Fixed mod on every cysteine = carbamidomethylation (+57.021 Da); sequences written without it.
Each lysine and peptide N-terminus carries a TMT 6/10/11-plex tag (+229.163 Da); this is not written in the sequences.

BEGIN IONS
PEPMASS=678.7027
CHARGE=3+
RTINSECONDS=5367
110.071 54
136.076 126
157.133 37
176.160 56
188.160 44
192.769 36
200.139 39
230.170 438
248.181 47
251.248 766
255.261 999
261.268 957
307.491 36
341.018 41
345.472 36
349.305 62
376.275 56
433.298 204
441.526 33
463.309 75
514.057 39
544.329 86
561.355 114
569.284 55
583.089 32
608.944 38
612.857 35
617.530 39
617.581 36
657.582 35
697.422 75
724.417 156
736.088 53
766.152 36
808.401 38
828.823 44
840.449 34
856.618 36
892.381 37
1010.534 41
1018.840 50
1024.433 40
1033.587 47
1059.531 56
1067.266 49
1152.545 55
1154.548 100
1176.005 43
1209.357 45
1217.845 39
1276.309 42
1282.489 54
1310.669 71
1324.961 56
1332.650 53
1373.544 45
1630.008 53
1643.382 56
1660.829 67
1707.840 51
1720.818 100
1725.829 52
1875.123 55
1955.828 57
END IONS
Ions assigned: 376.275: y1+; 433.298: y2+; 561.355: y3+; 724.417: y4+; 1059.531: y7+; 1332.650: y10+; 1310.669: b8+; 544.329: y3-NH3+; 136.076: immonium Y; 230.170: whole tag
Interpretation: DKAAMGYDYQGK - 90%
Mods: only the fixed ones
Elemental formula: C82[13C]12H147N18[15N]3O26S
Monoisotopic mass: 2033.0860 Da
Precursor error: +0.1 ppm
Bonds covered: 6 of 11
Protein's organism: Mytilus galloprovincialis

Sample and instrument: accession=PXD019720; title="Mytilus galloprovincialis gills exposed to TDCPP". Organism(s): Mytilus galloprovincialis. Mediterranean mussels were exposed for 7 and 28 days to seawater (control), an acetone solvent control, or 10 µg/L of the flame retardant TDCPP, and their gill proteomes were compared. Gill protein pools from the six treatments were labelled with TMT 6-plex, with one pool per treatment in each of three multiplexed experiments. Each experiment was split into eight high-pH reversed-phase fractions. Recorded for this sample: run type: fraction series; material: gills; mixed conditions: control, solvent control (acetone) and TDCPP 10 µg/L at 7 and 28 days; extract: high pH reversed-phase peptide fraction; fraction: fraction 5. The digestion used trypsin. The measurements were made on LTQ Orbitrap Elite.